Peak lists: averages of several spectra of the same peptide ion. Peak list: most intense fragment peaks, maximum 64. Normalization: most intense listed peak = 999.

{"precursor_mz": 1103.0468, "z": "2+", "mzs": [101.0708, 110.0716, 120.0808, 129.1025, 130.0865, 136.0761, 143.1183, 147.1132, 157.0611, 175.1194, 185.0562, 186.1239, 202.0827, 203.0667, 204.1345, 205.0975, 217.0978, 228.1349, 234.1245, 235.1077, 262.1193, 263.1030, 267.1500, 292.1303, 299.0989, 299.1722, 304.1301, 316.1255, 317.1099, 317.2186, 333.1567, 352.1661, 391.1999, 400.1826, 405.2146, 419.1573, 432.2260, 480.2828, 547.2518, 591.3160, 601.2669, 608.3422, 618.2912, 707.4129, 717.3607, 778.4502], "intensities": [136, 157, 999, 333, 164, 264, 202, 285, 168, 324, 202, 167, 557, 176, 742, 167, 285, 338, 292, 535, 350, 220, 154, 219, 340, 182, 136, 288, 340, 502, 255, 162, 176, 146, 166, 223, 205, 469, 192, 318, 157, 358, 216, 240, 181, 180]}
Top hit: NSN[+0.9840]FFGLVDGLN[+0.9840]FAVQYLGK
Confidence: low
Other possibilities: N[+0.9840]SNFFGLVDGLN[+0.9840]FAVQYLGK, very low
Same sequence; the site is what is uncertain.
Protein match: Outer membrane porin F (ompF, P02931) | Location: 163-182 | Protein's organism: Escherichia coli
Fragment annotation for the first candidate: Q immonium at 101.07 | F immonium at 120.08 | y1-H2O at 129.10 | y1-NH3 at 130.09 | Y immonium at 136.08 | y1 at 147.11 | b2-NH3 at 185.06 | y2-H2O at 186.12 | b2 at 202.08 | int SN[+0.9840] at 203.07 | y2 at 204.13 | int FG at 205.10 | int VQ at 228.13 | int N[+0.9840]F-CO at 235.11 | int N[+0.9840]F at 263.10 | int QY at 292.13 | b3-H2O at 299.10 | int AVQ at 299.17 | b3 at 317.11 | y3 at 317.22 | int FFG at 352.17 | int VQY at 391.20 | int QYL at 405.21 | y4 at 480.28 | y5-NH3 at 591.32 | y5 at 608.34 | y6 at 707.41 | y7 at 778.45

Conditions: Species of origin: Escherichia coli. Fragmentation = HCD.